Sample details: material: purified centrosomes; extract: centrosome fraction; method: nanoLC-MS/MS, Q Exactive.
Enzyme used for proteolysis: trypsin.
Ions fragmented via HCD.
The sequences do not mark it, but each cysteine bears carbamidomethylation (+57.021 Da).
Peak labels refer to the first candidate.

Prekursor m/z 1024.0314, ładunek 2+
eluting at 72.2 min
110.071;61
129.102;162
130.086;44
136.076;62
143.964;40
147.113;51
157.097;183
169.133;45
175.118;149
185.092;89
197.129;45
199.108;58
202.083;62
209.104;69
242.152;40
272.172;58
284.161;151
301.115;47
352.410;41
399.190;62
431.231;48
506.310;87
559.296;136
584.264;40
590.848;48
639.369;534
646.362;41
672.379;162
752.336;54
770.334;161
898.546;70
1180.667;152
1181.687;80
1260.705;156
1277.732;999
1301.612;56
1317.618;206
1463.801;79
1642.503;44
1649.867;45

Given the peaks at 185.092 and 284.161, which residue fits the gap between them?
Measured gap 99.069 versus residue mass 99.068: a match to valine (V).

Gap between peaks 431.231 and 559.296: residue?
Observed 128.065, residue mass 128.059, matched to glutamine (Q).

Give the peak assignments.
y1 at 175.12, y3 at 431.23, y4 at 559.30, y5 at 672.38, y7 at 898.55, y10 at 1180.67, y10++ at 590.85, y11 at 1277.73, y11++ at 639.37, y13 at 1463.80, b2 at 185.09, b3 at 284.16, b4 at 399.19, b7 at 584.26, b9 at 770.33, y11-NH3 at 1260.71, b9-H2O at 752.34, a2 at 157.10, internal PV-CO at 169.13, internal PV at 197.13, internal N[Deamidated]GGA at 301.12

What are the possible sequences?
SPVN[Deamidated]GGAGEPPGQLLLQQQR (confident, 99%)

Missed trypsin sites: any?
Missed sites: 0.